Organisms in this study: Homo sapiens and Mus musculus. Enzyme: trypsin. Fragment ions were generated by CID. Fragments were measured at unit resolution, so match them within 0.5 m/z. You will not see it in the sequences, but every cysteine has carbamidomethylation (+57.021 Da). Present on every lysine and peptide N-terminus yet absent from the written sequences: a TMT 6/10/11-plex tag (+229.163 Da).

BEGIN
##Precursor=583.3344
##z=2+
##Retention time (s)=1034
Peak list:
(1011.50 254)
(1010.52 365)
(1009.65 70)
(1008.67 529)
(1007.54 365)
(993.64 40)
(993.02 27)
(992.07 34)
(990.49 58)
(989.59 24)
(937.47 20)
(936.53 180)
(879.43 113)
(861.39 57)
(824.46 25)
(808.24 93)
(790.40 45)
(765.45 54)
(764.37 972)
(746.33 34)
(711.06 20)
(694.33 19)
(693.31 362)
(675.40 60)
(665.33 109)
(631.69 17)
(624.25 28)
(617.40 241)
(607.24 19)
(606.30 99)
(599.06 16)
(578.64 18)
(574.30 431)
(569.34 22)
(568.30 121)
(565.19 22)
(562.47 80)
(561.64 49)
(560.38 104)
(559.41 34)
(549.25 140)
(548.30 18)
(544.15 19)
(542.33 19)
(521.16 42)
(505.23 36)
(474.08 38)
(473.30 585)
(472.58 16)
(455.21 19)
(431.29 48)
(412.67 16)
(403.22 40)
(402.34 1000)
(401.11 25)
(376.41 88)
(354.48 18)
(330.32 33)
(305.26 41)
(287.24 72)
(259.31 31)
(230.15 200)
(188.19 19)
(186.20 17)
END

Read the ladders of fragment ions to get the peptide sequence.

The precursor appears at m/z 583.3344 with charge 2+; its neutral mass is 1164.654 Da.

y-ion ladder, read starting at the C-terminus, from H2O plus a proton (19.018):
y1 376.41: +357.39 = K(+229.16)
y2 473.30: +96.89 = P
y3 560.38: +87.08 = S
y4 617.40: +57.02 = G
y5 764.37: +146.97 = F
y6 879.43: +115.06 = D
Delta (MH+ - last y): 286.23 = G with the terminal +229.16

b series (read from the N-terminus; start 1.007, a proton):
b1 287.24: +286.23 = G with the terminal +229.16
b2 402.34: +115.10 = D
b3 549.25: +146.91 = F
b4 606.30: +57.05 = G
b5 693.31: +87.01 = S
b6 790.40: +97.09 = P
What remains between the final b ion and the whole peptide (MH+, less water)? 357.25 = K(+229.16)

Peptide matched to the spectrum: GDFGSPK, computed mass 1164.654 Da.

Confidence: very high, 99%
Fragment annotation:
ion	m/z
a1	259.31
b1	287.24
y1	376.41
b2	402.34
b2 M+1	403.22
y2	473.30
b3	549.25
y3	560.38
parent-H2O^2	574.30
b4	606.30
b4 M+1	607.24
y4	617.40
a5	665.33
b5-H2O	675.40
b5	693.31
b5 M+1	694.33
y5	764.37
y5 M+1	765.45
b6	790.40
y6-H2O	861.39
y6	879.43